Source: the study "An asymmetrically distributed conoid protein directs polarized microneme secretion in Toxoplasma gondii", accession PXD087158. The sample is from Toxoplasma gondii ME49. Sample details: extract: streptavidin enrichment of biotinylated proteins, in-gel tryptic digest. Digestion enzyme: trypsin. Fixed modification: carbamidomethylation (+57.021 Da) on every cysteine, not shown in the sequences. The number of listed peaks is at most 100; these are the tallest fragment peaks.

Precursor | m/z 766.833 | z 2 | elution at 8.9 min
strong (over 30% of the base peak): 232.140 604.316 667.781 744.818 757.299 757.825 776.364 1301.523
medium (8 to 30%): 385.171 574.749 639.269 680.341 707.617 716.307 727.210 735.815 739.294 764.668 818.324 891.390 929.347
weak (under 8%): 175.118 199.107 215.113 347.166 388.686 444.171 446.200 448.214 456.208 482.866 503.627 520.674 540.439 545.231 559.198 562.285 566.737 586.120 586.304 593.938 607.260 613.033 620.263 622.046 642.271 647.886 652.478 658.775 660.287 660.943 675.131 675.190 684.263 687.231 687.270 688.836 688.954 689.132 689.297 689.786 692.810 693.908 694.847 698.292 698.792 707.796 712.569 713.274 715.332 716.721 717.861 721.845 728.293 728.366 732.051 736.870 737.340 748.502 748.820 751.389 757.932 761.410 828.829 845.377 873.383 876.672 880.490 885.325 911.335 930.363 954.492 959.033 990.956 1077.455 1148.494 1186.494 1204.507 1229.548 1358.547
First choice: TPGEAGEN(deam)GDTRDGR, 99%
Modifications: deamidation on N8; Cleavages seen: 11 of 14; Species: Toxoplasma gondii; Order taken from the database: G6-E7, G9-D10, T11-R12
Peak assignments: y1 = 175.118; b2 = 199.107; y2-NH3 = 215.113; y2 = 232.140; y3 = 347.166; b4 = 385.171; y7²⁺ = 388.686; y8²⁺ = 446.200; b5 = 456.208; y11²⁺ = 574.749; y5-H2O = 586.304; y5 = 604.316; y12²⁺ = 639.269; b7 = 642.271; y13-H2O²⁺ = 658.775; y13²⁺ = 667.781; y14-NH3²⁺ = 707.796; y14²⁺ = 716.307; b8-H2O = 739.294; b8 = 757.299; precursor-H2O²⁺ = 757.825; y7 = 776.364; y8-H2O = 873.383; y8 = 891.390; b10-H2O = 911.335; b10 = 929.347; y10 = 1077.455; y11 = 1148.494; b12 = 1186.494; b13 = 1301.523; b14 = 1358.547